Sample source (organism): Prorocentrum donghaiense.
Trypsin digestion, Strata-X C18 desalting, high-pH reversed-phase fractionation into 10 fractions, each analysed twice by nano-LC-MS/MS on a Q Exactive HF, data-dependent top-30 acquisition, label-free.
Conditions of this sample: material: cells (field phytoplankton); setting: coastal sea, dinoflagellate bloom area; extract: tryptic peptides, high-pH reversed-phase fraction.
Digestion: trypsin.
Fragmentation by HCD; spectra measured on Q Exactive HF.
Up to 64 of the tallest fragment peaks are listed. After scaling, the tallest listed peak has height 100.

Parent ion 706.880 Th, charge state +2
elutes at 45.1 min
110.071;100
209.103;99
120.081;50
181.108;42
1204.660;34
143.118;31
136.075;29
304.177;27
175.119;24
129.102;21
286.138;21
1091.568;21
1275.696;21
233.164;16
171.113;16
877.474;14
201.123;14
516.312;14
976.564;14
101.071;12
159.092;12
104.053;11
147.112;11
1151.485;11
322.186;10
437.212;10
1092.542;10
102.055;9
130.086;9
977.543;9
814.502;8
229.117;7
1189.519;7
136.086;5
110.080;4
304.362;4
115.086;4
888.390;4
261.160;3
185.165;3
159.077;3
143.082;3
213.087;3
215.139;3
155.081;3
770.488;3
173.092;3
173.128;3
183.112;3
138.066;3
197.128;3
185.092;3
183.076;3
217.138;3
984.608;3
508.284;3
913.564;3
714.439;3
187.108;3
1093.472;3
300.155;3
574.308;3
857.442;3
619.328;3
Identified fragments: {"102.055": "Imm-E", "110.071": "Imm-H", "120.081": "Imm-F", "175.119": "y(1)", "181.108": "a(2)", "201.123": "internal ID-CO", "209.103": "b(2)", "229.117": "internal ID", "300.155": "internal AID", "304.177": "b(3)-H2O", "322.186": "b(3)", "437.212": "b(4)", "516.312": "y(4)", "877.474": "y(7)", "1091.568": "y(9)", "1204.660": "y(10)", "1275.696": "y(11)"}
Match: HAIDVFVDEVLR
Confidence: 0.99
Mods: none | Calculated monoisotopic mass: 1411.7460 Da | Bond coverage: 7 of 11 | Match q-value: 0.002 | Protein: Pyruvate phosphate dikinase AMP/ATP-binding domain-containing protein (PCOR1329_LOCUS40041, A0ABN9TKT4) | Residues: 1078-1089 | Measured neutral mass: 1411.745 Da | Residues whose order the peaks leave open: F6-D8, E9-L11